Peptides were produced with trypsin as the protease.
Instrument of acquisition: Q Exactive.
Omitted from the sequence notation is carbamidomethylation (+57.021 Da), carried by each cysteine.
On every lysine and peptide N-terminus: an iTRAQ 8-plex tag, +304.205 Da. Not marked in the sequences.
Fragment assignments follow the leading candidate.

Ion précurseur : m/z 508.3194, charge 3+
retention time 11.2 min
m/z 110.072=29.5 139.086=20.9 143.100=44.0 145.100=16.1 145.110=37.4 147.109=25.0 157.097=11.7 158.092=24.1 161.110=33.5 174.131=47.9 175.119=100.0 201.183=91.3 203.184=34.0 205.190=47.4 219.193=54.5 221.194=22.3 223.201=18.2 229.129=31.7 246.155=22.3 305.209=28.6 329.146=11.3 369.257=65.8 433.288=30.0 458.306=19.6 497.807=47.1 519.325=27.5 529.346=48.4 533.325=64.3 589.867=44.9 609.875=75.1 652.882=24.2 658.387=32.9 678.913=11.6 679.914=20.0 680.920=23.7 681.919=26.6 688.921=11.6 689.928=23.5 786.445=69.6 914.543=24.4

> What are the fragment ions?
175.119: y1 +R
246.155: y2 +A
458.306: y4 +LV
529.346: y5 +A
658.387: y6 +E
786.445: y7 +Q
369.257: b1 2+ +K
433.288: b2 2+ +Q
497.807: b3 2+ +E
533.325: b4 2+ +A
589.867: b5 2+ +L
158.092: y1-NH3
229.129: y2-NH3
329.146: QEA internal

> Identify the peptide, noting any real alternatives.
KQEALVAR, probability 0.99

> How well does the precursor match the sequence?
Calculated m/z 508.3224 implies an error of -5.8 ppm.

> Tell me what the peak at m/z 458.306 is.
The ion at m/z 458.306 is y4, corresponding to the last 4 residues (LVAR), charge 1+.

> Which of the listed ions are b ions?
b1, b2, b3, b4 and b5.

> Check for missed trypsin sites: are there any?
1 in total, after K1.